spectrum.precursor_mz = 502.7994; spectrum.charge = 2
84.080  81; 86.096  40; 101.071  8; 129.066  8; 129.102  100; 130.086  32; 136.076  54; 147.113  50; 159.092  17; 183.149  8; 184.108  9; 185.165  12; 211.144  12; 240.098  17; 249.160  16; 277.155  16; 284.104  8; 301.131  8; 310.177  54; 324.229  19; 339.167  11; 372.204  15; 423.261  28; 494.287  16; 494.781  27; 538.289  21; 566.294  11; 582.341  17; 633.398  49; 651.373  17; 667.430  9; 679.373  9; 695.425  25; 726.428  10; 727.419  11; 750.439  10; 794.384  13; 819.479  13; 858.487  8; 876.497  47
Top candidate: KGWPILYK - 99%
Chemical formula: C51H77N11O10
Precursor error: -1.2 ppm
Cleavages seen: 6 of 7
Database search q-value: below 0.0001
Neutral mass: 1003.584 Da
Order not fixed by the main ion series: P4-I5
Matched peaks:
mz,ion
84.080,Imm-K-NH3
86.096,Imm-L/I
129.102,y1-H2O
130.086,y1-NH3
136.076,Imm-Y
147.113,y1
159.092,Imm-W
183.149,internal-PI-CO
211.144,internal-PI
249.160,internal-LY-CO
277.155,internal-LY
310.177,y2
324.229,internal-PIL
372.204,b3
423.261,y3
494.287,p-NH3^2
582.341,b5
633.398,y5
667.430,a6
695.425,b6
819.479,y6
858.487,b7
876.497,y7

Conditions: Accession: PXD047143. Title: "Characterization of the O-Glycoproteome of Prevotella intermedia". The sample was prepared from Prevotella intermedia ATCC 25611 = DSM 20706. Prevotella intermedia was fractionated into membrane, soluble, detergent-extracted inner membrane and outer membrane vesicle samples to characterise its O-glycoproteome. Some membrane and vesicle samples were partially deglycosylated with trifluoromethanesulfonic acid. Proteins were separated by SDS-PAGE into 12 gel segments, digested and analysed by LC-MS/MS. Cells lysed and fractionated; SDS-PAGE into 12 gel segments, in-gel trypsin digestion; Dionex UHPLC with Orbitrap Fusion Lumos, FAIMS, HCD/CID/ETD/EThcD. Sample conditions: strain: ATCC 25611. The protein sample was treated with trypsin for digestion. Mass spectrometer: Orbitrap Fusion Lumos.